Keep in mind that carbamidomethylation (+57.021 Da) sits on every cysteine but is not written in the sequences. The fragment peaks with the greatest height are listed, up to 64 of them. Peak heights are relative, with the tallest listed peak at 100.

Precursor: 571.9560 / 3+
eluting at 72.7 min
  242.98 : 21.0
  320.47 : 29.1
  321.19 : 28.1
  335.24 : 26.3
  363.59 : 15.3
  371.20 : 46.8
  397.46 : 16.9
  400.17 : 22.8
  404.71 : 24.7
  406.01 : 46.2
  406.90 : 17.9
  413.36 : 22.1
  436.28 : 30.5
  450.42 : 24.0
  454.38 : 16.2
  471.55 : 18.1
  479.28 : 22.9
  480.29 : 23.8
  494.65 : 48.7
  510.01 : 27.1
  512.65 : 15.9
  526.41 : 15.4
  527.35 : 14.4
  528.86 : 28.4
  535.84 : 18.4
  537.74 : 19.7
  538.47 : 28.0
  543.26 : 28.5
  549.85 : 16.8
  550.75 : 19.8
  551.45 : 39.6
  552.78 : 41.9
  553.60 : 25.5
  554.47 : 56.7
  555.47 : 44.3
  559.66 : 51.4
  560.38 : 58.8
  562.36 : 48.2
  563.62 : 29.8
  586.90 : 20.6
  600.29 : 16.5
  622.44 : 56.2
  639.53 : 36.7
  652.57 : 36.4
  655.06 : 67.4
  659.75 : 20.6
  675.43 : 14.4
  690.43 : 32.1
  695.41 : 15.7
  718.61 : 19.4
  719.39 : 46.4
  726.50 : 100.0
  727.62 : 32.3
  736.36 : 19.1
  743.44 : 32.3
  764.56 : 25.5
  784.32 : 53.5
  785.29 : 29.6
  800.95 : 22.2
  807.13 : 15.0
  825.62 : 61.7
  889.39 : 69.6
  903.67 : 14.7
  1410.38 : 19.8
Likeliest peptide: IEDIEGTMVSNLAGMK[Label:13C(6)], probability 98%
Chemical formula: C65[13C]6H122N18O26S2 | Monoisotopic mass: 1712.8420 Da | Matched intensity: 29% | Bond coverage: 7 of 15 | Protein: Glucose-6-phosphate 1-epimerase (YMR099C, Q03161) | Species: Saccharomyces cerevisiae
Marked peaks: 320.47: y(6)^2+; 413.36: y(8)^2+; 436.28: b(8)-18^2+; 471.55: b(4); 494.65: b(9)^2+; 538.47: b(10)^2+; 600.29: b(5); 622.44: y(12)^2+; 639.53: y(6); 726.50: y(7); 727.62: y(7) M+1; 736.36: y(14)^2+; 800.95: y(15)^2+; 825.62: y(8); 889.39: b(8)

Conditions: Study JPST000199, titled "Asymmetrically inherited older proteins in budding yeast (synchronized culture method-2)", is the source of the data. Organism of origin: Saccharomyces cerevisiae. Recorded for this sample: run type: fraction series; material: daughter cells; time: one synchronized cell cycle from virgin G1 cells; fraction: 2. For digestion, trypsin was used. The experiment used LTQ Orbitrap as its mass spectrometer. Fragment masses are of low resolution, good to about 0.5 m/z.